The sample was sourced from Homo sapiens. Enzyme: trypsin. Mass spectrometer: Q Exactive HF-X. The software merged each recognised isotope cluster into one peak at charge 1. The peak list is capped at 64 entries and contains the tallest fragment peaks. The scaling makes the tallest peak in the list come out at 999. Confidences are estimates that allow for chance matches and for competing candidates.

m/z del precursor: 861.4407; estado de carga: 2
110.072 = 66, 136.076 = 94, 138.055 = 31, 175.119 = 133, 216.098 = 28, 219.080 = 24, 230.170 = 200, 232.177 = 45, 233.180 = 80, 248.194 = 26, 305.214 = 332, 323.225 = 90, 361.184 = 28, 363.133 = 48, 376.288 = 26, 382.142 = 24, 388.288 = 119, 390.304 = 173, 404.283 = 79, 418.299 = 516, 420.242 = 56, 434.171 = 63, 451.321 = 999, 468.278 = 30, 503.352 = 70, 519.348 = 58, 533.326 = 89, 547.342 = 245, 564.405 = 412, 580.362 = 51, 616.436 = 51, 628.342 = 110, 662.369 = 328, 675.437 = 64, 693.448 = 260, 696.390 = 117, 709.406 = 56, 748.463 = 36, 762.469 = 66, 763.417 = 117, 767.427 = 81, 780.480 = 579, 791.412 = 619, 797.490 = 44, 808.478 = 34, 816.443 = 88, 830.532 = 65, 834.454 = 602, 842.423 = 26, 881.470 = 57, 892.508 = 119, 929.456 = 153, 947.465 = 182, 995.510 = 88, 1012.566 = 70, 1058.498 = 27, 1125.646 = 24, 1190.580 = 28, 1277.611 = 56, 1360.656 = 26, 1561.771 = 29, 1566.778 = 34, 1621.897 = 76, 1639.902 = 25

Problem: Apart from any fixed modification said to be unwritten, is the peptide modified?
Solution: Yes, the peptide bears oxidation on M3 and a TMTpro tag on K12.

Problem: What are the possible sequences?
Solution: NTM[Oxidation]AYIGFVEEK[TMTpro] 0.98

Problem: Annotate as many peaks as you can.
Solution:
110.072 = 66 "?", 136.076 = 94 "imm Y", 138.055 = 31 "?", 175.119 = 133 "?", 216.098 = 28 "b2", 219.080 = 24 "?", 230.170 = 200 "?", 232.177 = 45 "?", 233.180 = 80 "?", 248.194 = 26 "?", 305.214 = 332 "intact tag", 323.225 = 90 "?", 361.184 = 28 "?", 363.133 = 48 "b3", 376.288 = 26 "?", 382.142 = 24 "?", 388.288 = 119 "?", 390.304 = 173 "?", 404.283 = 79 "?", 418.299 = 516 "?", 420.242 = 56 "?", 434.171 = 63 "b4", 451.321 = 999 "y1", 468.278 = 30 "?", 503.352 = 70 "?", 519.348 = 58 "?", 533.326 = 89 "?", 547.342 = 245 "?", 564.405 = 412 "?", 580.362 = 51 "y2", 616.436 = 51 "?", 628.342 = 110 "?", 662.369 = 328 "?", 675.437 = 64 "?", 693.448 = 260 "?", 696.390 = 117 "?", 709.406 = 56 "y3", 748.463 = 36 "?", 762.469 = 66 "?", 763.417 = 117 "?", 767.427 = 81 "?", 780.480 = 579 "?", 791.412 = 619 "?", 797.490 = 44 "?", 808.478 = 34 "y4", 816.443 = 88 "?", 830.532 = 65 "?", 834.454 = 602 "?", 842.423 = 26 "?", 881.470 = 57 "?", 892.508 = 119 "?", 929.456 = 153 "?", 947.465 = 182 "?", 995.510 = 88 "?", 1012.566 = 70 "y6", 1058.498 = 27 "?", 1125.646 = 24 "y7", 1190.580 = 28 "?", 1277.611 = 56 "?", 1360.656 = 26 "?", 1561.771 = 29 "?", 1566.778 = 34 "?", 1621.897 = 76 "?", 1639.902 = 25 "?"

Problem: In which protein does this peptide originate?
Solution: PDZ and LIM domain protein 5 (PDLIM5, Q96HC4), residues 451 to 462.